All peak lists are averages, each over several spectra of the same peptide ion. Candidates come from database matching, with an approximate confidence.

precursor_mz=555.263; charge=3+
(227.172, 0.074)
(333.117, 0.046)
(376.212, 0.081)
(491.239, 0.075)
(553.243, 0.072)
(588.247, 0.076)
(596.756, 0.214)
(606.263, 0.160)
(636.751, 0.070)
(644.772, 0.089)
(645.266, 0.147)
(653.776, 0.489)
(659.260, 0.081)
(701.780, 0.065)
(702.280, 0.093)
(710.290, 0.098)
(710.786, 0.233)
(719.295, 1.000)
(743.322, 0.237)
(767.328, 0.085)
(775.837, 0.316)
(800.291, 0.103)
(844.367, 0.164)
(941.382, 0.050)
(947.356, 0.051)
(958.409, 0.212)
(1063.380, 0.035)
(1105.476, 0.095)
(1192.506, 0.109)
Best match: LLMNSFNTHDDTQK
How sure: high
PTMs: none
Elemental formula: C70H110N20O25S
Calculated monoisotopic mass: 1662.7672 Da
Labelled peaks:
* 227.172 = b2
* 333.117 = int. MNS
* 376.212 = y3
* 491.239 = y4
* 553.243 = y9^2
* 588.247 = y5-H2O
* 596.756 = y10^2
* 606.263 = y5
* 644.772 = b11^2
* 645.266 = y11-NH3^2
* 653.776 = y11^2
* 710.290 = y12-H2O^2
* 710.786 = y12-NH3^2
* 719.295 = y12^2
* 743.322 = y6
* 767.328 = y13-NH3^2
* 775.837 = y13^2
* 844.367 = y7
* 941.382 = y8-NH3
* 958.409 = y8
* 1105.476 = y9
* 1192.506 = y10

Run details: Organism(s): Zea mays. The fragmentation method was CID.